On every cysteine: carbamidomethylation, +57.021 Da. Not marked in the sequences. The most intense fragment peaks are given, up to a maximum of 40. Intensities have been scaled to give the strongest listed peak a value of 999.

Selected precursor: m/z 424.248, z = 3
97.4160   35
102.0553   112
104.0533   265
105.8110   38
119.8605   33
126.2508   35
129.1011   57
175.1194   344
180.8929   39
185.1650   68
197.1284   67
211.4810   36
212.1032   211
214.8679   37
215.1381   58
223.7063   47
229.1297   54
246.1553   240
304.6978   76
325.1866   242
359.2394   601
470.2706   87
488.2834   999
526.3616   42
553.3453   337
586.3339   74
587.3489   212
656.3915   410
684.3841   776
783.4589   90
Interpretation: VLRPSMVEIAR (0.99)
PTMs: none
Chemical formula: C55H99N17O15S
Matched intensity: 82%
Protein match: Protein GrpE (grpE, A0A060HU74)
Residues: 163-173
Neutral mass: 1269.722 Da
Residues whose order the peaks leave open: L2-S5
Peak labels: 488.2834 y4+ | 684.3841 b6+ | 359.2394 y3+ | 656.3915 a6+ | 175.1194 y1+ | 553.3453 b5+ | 104.0533 imm. M | 246.1553 y2+ | 587.3489 y5+ | 102.0553 imm. E | 783.4589 b7+ | 470.2706 y4-H2O+ | 586.3339 y10++ | 185.1650 a2+ | 229.1297 y2-NH3+

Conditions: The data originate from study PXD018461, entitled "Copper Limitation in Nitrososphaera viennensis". Organism(s): Nitrososphaera viennensis EN76. The sample: strain: EN76; material: cells; treatment: copper limitation (TETA chelator); time: 13 days; extract: TRIzol protein extract. Proteolysis was carried out with trypsin. Instrument for these spectra: Q Exactive Plus. Where isotope peaks gave a fragment's charge, it was converted to its singly charged m/z.